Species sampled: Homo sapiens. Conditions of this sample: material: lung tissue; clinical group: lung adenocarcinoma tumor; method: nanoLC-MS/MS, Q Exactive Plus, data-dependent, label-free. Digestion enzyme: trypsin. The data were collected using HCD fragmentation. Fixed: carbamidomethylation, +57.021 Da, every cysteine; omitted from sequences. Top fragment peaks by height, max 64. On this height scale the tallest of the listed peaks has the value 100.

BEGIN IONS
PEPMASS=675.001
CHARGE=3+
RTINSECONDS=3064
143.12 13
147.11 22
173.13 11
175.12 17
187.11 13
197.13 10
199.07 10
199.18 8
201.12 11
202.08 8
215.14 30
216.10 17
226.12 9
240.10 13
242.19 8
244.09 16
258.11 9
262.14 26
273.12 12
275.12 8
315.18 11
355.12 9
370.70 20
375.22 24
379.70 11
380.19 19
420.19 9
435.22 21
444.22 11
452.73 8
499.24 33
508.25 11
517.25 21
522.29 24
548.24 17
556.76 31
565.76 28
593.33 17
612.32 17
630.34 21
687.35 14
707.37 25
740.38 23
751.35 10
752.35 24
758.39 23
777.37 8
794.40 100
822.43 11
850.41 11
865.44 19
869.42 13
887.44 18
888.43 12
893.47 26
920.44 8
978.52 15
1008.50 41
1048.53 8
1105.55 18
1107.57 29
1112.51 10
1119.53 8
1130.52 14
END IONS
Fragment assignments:
794.40 → y7
1008.50 → y9
499.24 → b4-H2O
556.76 → b9-H2O²⁺
215.14 → a2
565.76 → b9²⁺
893.47 → y8
262.14 → y2
707.37 → y6
522.29 → y4
375.22 → y3
740.38 → b6-H2O
758.39 → b6
147.11 → y1
517.25 → b4
630.34 → b5
435.22 → b7-H2O²⁺
370.70 → b6-H2O²⁺
380.19 → b3
887.44 → b7
216.10 → int QN(deam)-CO
593.33 → y5
612.32 → b5-H2O
244.09 → int QN(deam)
1130.52 → b9
240.10 → int QE-H2O
869.42 → b7-H2O
187.11 → int VS
273.12 → int SNA
508.25 → b8²⁺
379.70 → b6²⁺
444.22 → b7²⁺
1112.51 → b9-H2O
751.35 → b13²⁺
420.19 → int SNAF
258.11 → int QE
1119.53 → y10-NH3
202.08 → int SN
275.12 → int HH
Putative IDs:
1) ELHHLQEQN(deam)VSNAFLDK (98%)
Formula: C88H135N25O30 | Cleavages seen: 14 of 16 | Species: Homo sapiens | Observed mass: 2021.981 Da